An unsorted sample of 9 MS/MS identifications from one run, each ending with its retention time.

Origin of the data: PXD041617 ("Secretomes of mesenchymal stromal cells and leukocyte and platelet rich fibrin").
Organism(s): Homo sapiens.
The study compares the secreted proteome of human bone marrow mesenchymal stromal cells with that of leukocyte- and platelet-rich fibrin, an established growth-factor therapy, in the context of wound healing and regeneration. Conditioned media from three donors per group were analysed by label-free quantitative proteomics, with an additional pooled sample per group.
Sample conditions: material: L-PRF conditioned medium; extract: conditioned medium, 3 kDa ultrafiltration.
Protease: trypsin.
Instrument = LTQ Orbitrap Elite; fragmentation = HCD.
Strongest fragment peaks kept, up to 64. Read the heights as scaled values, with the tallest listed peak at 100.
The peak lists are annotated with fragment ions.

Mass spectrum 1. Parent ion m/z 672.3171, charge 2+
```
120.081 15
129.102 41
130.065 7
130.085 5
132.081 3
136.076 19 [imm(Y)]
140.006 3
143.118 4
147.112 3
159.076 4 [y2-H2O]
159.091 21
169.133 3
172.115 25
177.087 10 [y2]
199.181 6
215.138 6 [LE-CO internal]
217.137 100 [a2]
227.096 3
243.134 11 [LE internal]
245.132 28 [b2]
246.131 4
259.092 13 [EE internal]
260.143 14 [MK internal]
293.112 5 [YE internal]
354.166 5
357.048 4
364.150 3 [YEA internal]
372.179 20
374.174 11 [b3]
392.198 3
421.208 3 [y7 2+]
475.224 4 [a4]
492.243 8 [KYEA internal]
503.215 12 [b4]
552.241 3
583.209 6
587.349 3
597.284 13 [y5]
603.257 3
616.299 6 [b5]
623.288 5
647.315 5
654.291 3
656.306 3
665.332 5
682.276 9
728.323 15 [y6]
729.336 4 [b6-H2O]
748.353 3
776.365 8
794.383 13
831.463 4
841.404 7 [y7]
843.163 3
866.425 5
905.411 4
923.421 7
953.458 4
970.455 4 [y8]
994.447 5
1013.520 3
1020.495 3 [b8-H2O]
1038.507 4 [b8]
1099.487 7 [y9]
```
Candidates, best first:
1) MLEEIMKYEAS - 99%
RT: 90.8 min

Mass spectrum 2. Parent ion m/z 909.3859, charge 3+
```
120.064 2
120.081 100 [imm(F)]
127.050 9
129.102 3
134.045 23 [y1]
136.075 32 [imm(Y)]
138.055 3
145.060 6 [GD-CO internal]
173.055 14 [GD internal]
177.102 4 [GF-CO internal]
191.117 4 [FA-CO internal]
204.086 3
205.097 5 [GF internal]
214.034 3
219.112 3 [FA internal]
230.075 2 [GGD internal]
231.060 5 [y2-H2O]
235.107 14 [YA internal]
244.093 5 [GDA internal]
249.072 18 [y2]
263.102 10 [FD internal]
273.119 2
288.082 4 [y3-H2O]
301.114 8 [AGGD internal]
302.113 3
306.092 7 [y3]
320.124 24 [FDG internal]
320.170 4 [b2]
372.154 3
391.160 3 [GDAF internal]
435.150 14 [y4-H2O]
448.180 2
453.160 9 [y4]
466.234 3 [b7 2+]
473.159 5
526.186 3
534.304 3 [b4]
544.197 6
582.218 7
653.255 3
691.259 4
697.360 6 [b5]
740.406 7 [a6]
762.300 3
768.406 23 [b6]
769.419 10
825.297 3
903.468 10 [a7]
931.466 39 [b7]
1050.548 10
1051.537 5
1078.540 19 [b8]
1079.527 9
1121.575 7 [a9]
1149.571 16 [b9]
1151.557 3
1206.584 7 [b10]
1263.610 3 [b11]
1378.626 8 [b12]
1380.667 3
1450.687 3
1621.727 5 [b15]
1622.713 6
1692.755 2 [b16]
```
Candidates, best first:
1) YRLTYAYFAGGDAGDAFDGFDFGDD - 99%
RT: 172.3 min

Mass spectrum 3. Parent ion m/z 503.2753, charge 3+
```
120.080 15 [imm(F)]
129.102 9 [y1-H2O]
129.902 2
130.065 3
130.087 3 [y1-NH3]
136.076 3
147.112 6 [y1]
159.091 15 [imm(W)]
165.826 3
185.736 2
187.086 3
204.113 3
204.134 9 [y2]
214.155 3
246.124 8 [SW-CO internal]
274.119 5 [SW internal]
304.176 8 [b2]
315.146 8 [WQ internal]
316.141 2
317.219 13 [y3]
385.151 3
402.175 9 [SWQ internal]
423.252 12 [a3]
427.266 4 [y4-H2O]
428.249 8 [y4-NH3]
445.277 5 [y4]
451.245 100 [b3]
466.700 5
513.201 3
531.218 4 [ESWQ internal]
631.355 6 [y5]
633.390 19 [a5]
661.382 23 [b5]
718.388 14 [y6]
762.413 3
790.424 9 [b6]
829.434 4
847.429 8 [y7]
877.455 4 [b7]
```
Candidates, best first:
1) RFFPLESWQIGK - 99%
RT: 96.8 min

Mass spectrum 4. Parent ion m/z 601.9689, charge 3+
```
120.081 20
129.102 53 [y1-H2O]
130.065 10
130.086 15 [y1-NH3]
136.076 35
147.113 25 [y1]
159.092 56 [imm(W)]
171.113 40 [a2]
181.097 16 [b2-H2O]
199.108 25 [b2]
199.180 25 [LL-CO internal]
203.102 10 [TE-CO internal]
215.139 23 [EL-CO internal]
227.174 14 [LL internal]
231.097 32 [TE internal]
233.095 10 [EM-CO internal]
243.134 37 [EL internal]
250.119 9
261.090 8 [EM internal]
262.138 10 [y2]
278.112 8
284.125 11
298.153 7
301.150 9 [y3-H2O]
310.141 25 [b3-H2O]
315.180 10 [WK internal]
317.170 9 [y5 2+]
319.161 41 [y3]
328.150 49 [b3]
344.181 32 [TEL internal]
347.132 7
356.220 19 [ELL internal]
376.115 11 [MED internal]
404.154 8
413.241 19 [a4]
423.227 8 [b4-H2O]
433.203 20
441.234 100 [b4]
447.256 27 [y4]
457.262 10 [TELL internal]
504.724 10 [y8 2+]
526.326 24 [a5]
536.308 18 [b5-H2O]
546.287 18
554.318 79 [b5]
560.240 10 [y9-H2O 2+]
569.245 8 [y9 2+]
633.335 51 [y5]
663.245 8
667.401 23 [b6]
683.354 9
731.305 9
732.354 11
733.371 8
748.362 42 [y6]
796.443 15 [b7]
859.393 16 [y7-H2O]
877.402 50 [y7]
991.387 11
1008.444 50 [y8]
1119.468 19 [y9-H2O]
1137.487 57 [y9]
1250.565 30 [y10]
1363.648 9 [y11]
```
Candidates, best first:
1) PTELLIEMEDWKGDK - 99%
RT: 98.1 min

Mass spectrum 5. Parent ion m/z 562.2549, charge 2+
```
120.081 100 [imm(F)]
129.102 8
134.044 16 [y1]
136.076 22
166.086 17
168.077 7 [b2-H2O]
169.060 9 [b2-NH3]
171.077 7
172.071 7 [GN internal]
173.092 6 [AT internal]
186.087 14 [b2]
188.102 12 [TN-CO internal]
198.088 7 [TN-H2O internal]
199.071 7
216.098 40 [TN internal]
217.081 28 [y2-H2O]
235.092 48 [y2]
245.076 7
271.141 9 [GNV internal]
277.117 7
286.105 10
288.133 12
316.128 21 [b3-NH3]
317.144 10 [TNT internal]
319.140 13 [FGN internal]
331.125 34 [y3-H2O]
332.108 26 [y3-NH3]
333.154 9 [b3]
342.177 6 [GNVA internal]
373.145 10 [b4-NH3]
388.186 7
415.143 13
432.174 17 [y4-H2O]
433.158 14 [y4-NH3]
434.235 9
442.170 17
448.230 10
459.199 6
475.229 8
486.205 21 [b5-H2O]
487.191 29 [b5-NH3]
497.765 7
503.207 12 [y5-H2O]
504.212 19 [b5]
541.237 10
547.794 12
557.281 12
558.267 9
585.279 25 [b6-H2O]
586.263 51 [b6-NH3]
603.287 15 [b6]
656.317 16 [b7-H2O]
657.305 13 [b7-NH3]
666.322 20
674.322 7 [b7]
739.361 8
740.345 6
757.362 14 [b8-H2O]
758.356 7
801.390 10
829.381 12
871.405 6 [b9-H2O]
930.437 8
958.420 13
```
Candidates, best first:
1) QGFGNVATNTD - 99%
RT: 46.1 min

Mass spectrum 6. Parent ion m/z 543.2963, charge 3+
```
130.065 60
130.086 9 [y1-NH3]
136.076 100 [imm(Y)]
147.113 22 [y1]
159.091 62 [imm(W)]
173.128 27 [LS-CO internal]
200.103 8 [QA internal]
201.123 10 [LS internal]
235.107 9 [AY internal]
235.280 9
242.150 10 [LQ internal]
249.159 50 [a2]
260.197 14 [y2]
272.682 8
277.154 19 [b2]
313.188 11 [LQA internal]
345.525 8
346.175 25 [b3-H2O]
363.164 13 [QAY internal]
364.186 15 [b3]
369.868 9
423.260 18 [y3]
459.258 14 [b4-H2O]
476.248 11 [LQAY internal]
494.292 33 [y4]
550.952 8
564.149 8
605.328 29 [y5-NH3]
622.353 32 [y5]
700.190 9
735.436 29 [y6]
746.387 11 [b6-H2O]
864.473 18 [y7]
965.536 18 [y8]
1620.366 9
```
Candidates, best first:
1) YLSIWTELQAYIK - 99%
RT: 155.6 min

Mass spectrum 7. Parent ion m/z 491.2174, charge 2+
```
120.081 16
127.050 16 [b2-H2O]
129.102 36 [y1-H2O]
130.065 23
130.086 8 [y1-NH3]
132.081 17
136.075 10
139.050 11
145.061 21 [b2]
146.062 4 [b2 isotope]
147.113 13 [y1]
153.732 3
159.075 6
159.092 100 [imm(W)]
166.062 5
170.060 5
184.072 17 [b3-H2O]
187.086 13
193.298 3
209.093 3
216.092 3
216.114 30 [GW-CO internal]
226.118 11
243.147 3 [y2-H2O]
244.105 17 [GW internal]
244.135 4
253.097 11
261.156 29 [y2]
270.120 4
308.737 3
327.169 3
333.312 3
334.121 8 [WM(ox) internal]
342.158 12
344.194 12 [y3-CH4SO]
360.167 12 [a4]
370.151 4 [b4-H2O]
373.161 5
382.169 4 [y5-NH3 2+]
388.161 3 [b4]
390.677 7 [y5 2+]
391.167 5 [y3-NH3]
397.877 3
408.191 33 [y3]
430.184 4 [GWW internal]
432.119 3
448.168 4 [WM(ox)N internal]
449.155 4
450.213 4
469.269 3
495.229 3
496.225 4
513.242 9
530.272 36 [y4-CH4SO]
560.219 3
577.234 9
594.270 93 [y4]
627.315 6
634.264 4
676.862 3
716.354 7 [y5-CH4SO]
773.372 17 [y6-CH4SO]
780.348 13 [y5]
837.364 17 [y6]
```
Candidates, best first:
1) GSGWWM(ox)NK - 99%
RT: 43.9 min

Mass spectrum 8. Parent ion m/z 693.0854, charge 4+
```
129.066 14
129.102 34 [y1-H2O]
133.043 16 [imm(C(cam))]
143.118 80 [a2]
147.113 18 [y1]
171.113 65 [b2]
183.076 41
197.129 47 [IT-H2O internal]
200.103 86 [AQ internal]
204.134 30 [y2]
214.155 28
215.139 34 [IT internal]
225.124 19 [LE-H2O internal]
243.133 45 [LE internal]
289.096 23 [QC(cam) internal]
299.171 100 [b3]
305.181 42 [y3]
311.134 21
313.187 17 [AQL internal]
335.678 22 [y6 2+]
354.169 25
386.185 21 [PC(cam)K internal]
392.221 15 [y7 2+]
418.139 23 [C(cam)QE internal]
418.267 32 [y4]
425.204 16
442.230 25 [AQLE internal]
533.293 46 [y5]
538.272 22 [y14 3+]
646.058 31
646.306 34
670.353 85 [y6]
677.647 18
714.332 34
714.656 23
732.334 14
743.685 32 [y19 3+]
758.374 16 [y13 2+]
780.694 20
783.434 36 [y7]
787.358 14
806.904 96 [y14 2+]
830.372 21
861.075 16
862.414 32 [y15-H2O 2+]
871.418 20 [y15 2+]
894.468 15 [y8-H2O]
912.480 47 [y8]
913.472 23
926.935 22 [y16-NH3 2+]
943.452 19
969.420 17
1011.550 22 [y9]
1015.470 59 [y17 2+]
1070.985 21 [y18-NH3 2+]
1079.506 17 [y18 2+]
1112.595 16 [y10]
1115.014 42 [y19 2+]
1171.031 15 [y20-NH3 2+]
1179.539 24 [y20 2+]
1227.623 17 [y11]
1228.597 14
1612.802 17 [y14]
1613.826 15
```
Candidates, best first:
1) VAQLEAQC(cam)QEPC(cam)KDTVQ(deam)IHDITGK - 99%
RT: 54.7 min

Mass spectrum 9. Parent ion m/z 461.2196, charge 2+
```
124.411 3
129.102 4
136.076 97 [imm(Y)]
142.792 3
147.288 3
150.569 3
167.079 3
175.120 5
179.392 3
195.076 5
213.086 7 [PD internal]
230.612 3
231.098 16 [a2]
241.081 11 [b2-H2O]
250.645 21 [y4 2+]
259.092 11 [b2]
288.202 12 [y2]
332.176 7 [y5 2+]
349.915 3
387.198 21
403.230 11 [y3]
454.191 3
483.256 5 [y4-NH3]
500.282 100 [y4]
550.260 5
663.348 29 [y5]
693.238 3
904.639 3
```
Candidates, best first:
1) EEYPDRI - 95%
RT: 35.5 min